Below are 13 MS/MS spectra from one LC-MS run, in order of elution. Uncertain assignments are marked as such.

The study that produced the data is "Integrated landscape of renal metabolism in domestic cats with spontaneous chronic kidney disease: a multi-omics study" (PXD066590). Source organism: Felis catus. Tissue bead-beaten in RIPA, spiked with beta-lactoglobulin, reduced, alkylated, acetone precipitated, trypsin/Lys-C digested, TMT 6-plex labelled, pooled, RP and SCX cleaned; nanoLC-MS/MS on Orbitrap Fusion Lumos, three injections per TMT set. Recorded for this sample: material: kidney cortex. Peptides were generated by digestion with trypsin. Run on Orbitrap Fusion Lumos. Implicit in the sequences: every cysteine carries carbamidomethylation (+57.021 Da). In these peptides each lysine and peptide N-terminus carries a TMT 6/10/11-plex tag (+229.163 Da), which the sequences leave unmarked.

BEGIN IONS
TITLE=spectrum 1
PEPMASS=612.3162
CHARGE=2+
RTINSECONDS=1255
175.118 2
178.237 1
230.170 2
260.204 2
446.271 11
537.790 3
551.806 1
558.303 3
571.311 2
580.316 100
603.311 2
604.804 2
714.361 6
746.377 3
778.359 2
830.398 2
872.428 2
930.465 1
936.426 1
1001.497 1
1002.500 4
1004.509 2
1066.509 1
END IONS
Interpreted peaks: 580.316: precursor-64^2, 446.271: y4, 714.361: b5-64, 872.428: b7-64, 778.359: b5, 175.118: y1, 230.170: cleaved tag, 603.311: precursor-18^2, 936.426: b7
Candidates:
1. GTM(ox)QDGTIR	90%
Modified residues: oxidation on M3 | Matched intensity: 82% | Backbone bonds with an ion: 3 of 8

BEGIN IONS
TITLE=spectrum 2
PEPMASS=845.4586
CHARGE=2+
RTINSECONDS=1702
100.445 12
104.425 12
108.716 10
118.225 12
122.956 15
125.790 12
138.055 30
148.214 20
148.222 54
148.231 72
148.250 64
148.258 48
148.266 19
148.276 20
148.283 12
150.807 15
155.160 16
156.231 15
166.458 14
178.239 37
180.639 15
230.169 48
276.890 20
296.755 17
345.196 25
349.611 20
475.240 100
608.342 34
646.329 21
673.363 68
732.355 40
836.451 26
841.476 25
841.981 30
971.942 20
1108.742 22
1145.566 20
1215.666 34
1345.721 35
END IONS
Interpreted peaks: 475.240: y3, 673.363: y9^2, 230.169: cleaved tag, 1345.721: y9, 1215.666: b7, 608.342: b7^2, 836.451: precursor-18^2, 345.196: b1, 646.329: b4
Candidates:
1. DGPFKPDHYR	85%
2. something unlisted	15%
Modified residues: only the fixed ones | Matched intensity: 35% | Backbone bonds with an ion: 3 of 9

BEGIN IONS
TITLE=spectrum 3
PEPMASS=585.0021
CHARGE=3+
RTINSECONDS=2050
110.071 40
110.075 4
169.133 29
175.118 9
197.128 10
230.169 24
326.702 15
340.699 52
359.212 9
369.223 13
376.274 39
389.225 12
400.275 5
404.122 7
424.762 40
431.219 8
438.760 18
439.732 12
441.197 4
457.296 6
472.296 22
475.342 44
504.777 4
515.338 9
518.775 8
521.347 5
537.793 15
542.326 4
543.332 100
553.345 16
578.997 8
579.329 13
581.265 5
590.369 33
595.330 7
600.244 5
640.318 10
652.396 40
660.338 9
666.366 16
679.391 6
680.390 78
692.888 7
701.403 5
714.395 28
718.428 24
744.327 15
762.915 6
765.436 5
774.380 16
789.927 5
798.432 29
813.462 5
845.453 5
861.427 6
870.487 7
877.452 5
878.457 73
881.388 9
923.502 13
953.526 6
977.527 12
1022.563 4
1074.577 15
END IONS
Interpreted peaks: 714.395: b5, 230.169: cleaved tag, 666.366: y6-17, 369.223: y3, 923.502: y9-17, 579.329: precursor-17^3, 175.118: y1, 578.997: precursor-18^3, 870.487: b7, 595.330: y5-17, 692.888: b12^2, 953.526: b8-18, 457.296: b3, 813.462: b6, 765.436: y7-17, 400.275: b2, 1022.563: y10-17
Candidates:
1. GLGEQVGTVASRPPR	90%
Modified residues: only the fixed ones | Matched intensity: 16% | Backbone bonds with an ion: 7 of 14
Probably co-isolated: ELAHPVCQDVK (3+), giving 376.274: y1, 472.296: b2, 475.342: y2, 543.332: b3, 590.369: y3, 680.390: b4, 718.428: y4, 878.457: y5, 977.527: y6, 1074.577: y7

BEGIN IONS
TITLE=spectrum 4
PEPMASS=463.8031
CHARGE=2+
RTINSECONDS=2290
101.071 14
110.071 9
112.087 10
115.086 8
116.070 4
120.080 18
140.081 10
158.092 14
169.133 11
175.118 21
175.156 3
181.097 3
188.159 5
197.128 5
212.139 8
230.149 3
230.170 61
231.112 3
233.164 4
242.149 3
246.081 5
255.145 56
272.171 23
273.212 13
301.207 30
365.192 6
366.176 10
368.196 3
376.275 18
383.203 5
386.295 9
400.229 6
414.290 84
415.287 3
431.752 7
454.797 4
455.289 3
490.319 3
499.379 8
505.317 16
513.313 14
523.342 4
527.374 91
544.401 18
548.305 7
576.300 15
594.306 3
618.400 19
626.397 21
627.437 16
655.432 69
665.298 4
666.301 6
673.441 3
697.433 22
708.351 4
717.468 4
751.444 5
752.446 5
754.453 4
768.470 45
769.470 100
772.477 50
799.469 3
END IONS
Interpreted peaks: -
Candidates: none found

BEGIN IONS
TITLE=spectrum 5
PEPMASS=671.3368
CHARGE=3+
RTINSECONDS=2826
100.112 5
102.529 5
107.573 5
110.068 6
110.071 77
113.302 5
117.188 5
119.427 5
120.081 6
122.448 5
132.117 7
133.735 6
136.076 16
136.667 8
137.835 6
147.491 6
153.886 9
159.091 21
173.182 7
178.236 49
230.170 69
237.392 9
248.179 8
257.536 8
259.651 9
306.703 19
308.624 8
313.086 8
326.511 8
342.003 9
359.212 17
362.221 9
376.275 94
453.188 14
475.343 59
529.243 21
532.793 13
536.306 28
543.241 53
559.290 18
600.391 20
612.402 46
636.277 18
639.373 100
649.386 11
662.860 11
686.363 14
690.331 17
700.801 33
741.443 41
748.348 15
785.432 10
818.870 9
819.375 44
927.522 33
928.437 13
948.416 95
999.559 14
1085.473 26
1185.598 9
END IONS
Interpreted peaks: 948.416: b6, 376.275: y1, 110.071: imm. H, 230.170: cleaved tag, 475.343: y2, 543.241: b7^2, 612.402: y3, 819.375: b5, 741.443: y4, 927.522: y5, 700.801: b9^2, 1085.473: b7, 159.091: imm. W, 306.703: y3^2, 636.277: b8^2, 559.290: b3, 690.331: b4, 359.212: b1, 453.188: internal EHW, 532.793: y6^2, 818.870: b11^2, 362.221: y4-18^2
Candidates:
1. EAEMEEHWEHVK	99%
Modified residues: only the fixed ones | Matched intensity: 62% | Backbone bonds with an ion: 10 of 11

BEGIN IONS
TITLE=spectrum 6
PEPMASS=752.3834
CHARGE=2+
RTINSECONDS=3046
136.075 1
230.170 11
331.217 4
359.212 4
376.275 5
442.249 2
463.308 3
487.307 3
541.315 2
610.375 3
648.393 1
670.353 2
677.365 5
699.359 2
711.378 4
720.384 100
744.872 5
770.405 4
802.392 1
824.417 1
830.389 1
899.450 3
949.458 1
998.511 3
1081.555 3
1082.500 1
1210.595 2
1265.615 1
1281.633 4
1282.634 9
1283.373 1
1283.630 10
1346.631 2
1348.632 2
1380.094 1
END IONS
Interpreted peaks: 720.384: precursor-64^2, 230.170: cleaved tag, 376.275: y1, 359.212: b1, 331.217: a1, 770.405: y4, 1081.555: y7-64, 899.450: y5, 610.375: y3, 998.511: y6, 463.308: y2, 442.249: b2-64, 541.315: b3-64, 830.389: b5-64
Candidates:
1. EM(ox)VECFSK	90%
Modified residues: oxidation on M2 | Matched intensity: 71% | Backbone bonds with an ion: 7 of 7

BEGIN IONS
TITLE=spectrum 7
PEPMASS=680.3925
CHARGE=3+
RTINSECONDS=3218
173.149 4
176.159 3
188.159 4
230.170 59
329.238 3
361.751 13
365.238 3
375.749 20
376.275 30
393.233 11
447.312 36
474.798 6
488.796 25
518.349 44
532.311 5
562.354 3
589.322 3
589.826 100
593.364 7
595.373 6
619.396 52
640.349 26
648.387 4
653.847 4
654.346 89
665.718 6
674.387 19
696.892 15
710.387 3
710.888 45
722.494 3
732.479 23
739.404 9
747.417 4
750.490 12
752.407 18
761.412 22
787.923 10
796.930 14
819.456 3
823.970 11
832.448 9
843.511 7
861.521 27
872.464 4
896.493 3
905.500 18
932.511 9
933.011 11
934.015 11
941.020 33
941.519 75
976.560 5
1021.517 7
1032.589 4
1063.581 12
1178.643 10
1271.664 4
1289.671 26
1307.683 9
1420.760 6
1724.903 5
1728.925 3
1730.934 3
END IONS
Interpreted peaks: 589.826: b6^2, 654.346: b7^2, 230.170: cleaved tag, 619.396: y4, 710.888: b8^2, 518.349: y3, 447.312: y2, 376.275: y1, 861.521: y6, 1289.671: y10, 488.796: b4^2, 732.479: y5, 761.412: b9^2, 375.749: b2^2, 674.387: precursor-18^3, 752.407: b9-18^2, 796.930: b10^2, 1063.581: y8, 750.490: b2, 823.970: y11^2, 393.233: b1, 787.923: b10-18^2, 1178.643: b6, 832.448: b11^2, 1307.683: b7, 843.511: y6-18, 1420.760: b8, 532.311: b5^2, 1271.664: y10-18, 365.238: a1, 722.494: a2
Candidates:
1. YKPESDELTAAK	99%
Modified residues: only the fixed ones | Matched intensity: 71% | Backbone bonds with an ion: 10 of 11

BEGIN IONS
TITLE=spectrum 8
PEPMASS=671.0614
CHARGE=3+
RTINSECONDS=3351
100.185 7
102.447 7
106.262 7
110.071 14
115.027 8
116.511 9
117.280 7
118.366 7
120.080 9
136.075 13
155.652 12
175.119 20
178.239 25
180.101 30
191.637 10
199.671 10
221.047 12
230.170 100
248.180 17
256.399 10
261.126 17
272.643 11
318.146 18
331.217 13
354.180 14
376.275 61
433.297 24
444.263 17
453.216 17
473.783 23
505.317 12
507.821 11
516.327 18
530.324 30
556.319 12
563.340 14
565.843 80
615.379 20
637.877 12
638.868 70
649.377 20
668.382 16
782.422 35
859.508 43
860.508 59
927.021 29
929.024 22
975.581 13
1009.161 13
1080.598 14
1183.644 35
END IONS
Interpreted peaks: 230.170: cleaved tag, 565.843: b6^2, 376.275: y1, 782.422: y4, 530.324: b5^2, 473.783: b4^2, 615.379: b7^2, 668.382: y3, 136.075: imm. Y, 331.217: a1, 505.317: y2
Candidates:
1. EKETLAVNYEK	95%
Modified residues: only the fixed ones | Matched intensity: 36% | Backbone bonds with an ion: 7 of 10

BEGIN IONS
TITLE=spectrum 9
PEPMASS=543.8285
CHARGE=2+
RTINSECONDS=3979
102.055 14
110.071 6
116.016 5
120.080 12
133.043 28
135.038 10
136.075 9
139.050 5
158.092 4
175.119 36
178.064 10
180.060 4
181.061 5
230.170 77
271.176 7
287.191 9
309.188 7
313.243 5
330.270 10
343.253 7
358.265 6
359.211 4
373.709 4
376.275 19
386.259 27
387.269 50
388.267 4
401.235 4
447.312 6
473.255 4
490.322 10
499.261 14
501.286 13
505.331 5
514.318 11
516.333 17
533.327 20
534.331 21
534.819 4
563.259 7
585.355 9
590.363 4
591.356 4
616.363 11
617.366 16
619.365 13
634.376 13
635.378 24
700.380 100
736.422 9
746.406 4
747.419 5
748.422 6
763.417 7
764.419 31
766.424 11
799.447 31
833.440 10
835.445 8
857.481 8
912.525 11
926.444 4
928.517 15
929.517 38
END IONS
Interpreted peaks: -
Candidates: no peptide assigned

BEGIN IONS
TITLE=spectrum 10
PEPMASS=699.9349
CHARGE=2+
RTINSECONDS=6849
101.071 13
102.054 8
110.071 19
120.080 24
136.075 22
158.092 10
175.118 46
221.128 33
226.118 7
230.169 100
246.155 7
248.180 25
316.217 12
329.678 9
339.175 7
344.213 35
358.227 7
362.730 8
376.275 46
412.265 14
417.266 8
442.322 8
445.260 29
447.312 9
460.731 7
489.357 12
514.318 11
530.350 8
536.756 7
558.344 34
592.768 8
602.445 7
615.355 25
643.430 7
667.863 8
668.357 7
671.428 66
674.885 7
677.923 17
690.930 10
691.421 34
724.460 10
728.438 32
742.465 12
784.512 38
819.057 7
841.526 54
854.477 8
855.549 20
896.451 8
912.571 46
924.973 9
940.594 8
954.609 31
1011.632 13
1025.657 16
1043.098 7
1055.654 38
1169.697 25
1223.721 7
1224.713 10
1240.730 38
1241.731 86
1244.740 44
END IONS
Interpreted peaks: 230.169: cleaved tag, 671.428: b4, 841.526: y8, 175.118: y1, 912.571: b7, 1055.654: y10, 784.512: b5, 344.213: b1, 558.344: b3, 691.421: precursor-17^2, 728.438: y7, 954.609: y9, 445.260: b2, 615.355: y6, 855.549: b6, 1025.657: b8, 101.071: imm. Q, 316.217: a1, 158.092: y1-17, 690.930: precursor-18^2, 417.266: a2, 530.350: a3, 643.430: a4, 246.155: y2
Candidates:
1. NTLLIAGLQAR	99%
Modified residues: only the fixed ones | Matched intensity: 53% | Backbone bonds with an ion: 10 of 10

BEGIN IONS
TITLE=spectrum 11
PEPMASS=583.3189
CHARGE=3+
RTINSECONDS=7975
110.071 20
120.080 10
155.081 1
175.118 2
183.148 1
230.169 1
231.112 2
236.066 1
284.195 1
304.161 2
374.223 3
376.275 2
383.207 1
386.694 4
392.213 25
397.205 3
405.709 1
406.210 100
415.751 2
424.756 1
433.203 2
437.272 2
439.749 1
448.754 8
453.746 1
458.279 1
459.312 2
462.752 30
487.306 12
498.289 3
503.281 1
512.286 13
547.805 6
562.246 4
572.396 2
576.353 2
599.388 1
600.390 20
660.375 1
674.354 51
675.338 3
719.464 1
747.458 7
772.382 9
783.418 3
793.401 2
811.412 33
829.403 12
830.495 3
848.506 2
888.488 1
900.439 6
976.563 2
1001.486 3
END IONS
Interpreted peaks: 600.390: b4, 829.403: y7, 487.306: b3, 120.080: imm. F, 772.382: y6, 747.458: b5, 900.439: y8, 562.246: y4, 386.694: y6^2, 830.495: b6-18, 1001.486: y9, 397.205: internal GPLE, 374.223: b2, 304.161: y2, 175.118: y1, 572.396: a4, 459.312: a3, 433.203: y3, 848.506: b6, 976.563: b8, 719.464: a5, 230.169: cleaved tag
Candidates:
1. GSLLFTAGPLEEER	99%
Modified residues: only the fixed ones | Matched intensity: 26% | Backbone bonds with an ion: 11 of 13

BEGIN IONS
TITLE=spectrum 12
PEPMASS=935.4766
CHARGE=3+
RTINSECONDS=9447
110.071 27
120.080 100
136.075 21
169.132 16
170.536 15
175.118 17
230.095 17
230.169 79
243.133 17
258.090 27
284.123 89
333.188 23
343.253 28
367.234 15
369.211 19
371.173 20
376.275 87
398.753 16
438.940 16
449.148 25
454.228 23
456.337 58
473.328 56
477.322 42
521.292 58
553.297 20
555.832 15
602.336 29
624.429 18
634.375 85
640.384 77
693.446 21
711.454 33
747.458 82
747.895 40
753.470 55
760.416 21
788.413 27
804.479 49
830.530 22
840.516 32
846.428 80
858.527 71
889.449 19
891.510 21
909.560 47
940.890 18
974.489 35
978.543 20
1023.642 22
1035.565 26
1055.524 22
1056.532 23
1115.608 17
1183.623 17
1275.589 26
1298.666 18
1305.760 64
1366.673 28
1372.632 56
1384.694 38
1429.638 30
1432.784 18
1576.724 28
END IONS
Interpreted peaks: 120.080: imm. F, 284.123: internal PGE, 846.428: y8, 230.169: cleaved tag, 858.527: b6, 456.337: b2, 1372.632: y13, 974.489: y9, 711.454: b5, 840.516: b6-18, 1429.638: y14, 343.253: b1, 1576.724: y15, 1275.589: y12, 454.228: internal DQPL, 333.188: y3, 830.530: a6, 693.446: b5-18, 371.173: internal PCI, 369.211: internal LPAS, 624.429: b4, 1432.784: b11, 175.118: y1, 1115.608: b8
Candidates:
1. LLPASFPCIFGPGEDQPLSSEASR	99%
Modified residues: only the fixed ones | Matched intensity: 41% | Backbone bonds with an ion: 14 of 23

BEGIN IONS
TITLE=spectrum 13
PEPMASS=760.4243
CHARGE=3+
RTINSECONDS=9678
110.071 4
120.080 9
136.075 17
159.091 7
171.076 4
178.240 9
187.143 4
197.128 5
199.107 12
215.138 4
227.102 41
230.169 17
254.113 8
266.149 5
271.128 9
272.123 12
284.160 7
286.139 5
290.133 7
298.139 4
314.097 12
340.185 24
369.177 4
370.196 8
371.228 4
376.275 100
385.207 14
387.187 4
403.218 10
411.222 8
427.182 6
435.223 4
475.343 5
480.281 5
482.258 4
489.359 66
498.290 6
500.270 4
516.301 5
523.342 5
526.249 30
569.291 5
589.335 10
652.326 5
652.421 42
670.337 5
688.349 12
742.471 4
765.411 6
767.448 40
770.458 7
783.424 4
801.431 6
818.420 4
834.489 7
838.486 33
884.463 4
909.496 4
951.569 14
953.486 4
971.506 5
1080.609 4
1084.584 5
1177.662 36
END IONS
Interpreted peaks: -
Candidates: unidentified